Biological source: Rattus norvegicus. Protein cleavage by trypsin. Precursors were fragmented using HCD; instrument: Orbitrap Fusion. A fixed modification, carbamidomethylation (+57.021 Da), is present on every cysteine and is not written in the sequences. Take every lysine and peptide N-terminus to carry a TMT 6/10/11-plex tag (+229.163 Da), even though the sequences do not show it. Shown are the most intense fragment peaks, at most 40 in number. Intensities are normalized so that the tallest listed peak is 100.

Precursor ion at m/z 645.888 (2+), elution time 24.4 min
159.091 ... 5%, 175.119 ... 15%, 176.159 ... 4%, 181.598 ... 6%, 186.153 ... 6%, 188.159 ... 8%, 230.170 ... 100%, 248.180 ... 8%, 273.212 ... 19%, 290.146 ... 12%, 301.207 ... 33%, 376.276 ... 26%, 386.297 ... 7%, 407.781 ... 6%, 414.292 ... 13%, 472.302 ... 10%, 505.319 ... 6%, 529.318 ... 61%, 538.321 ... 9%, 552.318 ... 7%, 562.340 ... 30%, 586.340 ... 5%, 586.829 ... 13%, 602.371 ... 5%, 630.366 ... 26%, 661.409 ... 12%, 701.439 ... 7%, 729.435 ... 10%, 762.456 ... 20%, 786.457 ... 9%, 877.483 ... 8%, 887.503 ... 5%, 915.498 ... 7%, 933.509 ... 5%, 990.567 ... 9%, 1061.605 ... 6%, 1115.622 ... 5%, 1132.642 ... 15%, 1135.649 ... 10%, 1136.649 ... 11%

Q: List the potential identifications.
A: ALDTVGEK (prob. 0.99)

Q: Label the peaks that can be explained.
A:
230.17	intact tag
273.21	a1
301.21	b1
376.28	y1
386.30	a2
414.29	b2
505.32	y2
529.32	b3
562.34	y3
602.37	a4
630.37	b4
661.41	y4
701.44	a5
729.44	b5
762.46	y5
786.46	b6
877.48	y6
887.50	a7
915.50	b7
990.57	y7

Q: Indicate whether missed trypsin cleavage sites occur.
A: Missed cleavages: none.